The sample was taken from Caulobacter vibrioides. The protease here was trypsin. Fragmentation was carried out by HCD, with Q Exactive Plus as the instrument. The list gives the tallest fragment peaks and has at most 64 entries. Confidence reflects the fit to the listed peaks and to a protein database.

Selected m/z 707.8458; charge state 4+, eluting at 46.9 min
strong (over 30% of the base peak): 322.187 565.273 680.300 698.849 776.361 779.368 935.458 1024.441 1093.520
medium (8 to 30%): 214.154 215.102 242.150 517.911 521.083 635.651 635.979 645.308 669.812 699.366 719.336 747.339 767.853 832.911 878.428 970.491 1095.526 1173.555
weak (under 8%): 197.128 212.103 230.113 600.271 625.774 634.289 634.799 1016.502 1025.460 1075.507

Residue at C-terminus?
R, arginine.

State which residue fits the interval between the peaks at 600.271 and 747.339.
The residue mass of phenylalanine (F) is 147.068, which matches the gap of 147.068.

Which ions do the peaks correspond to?
  322.19 y2
  565.27 y4
  680.30 y5
  779.37 y6
  878.43 y7
  935.46 y8
  1093.52 y10
  215.10 b2
  600.27 b5
  747.34 b6
  1024.44 b8
  634.29 b10++
  719.34 b12++
  776.36 b13++
  517.91 b13+++
  832.91 b14++
  1075.51 y10-H2O
  625.77 b10-NH3++
  767.85 b13-NH3++
  1016.50 b19-H2O++
  212.10 internal-AGT-H2O
  230.11 internal-AGT
  242.15 internal-IAG

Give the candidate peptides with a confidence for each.
VDNRDFNYKDVANIAGTGVVDQDFR
Confidence in the match: 0.99

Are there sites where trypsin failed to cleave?
Yes, 2: after R4 and K9.